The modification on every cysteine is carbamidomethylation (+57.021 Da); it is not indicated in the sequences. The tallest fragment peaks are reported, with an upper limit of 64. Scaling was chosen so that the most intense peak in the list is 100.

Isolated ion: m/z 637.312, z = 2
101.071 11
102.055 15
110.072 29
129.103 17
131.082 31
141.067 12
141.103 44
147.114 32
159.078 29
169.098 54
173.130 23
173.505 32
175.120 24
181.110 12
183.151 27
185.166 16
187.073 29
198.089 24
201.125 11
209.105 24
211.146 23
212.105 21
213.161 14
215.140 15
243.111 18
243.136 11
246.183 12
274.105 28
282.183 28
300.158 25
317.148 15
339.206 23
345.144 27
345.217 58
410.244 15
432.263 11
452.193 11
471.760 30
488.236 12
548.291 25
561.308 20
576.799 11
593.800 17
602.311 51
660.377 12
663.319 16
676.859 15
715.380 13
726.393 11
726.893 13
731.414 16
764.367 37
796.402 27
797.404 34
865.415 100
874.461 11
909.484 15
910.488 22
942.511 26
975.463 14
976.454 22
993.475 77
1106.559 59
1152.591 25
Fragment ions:
| m/z | ion |
|---|---|
| 147.11 | y1 |
| 471.76 | y8++ |
| 942.51 | y8 |
| 561.31 | y4 |
| 129.10 | y1-H2O |
| 731.41 | y6 |
| 102.06 | a1 |
| 246.18 | y2 |
| 660.38 | y5 |
| 432.26 | y3 |
Proposed sequence: ESDPNAVEWVK
Est. probability: 0.90
Calculated monoisotopic mass: 1272.5986 Da
Intensity explained: 12%
Backbone bonds with an ion: 7 of 10
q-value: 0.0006
Source protein: Adenylyl cyclase-associated protein (SRV2, P17555)
Species: Saccharomyces cerevisiae
Measured neutral mass: 1272.609 Da
Residues the ladder does not order: E1-D3, P4-N5

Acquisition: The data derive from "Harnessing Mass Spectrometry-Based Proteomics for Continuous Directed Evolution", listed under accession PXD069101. This sample is of Saccharomyces cerevisiae origin. Sample conditions: method: nano C18 LC, Orbitrap Fusion DDA, label-free. The proteins underwent trypsin digestion. The data were collected using HCD fragmentation.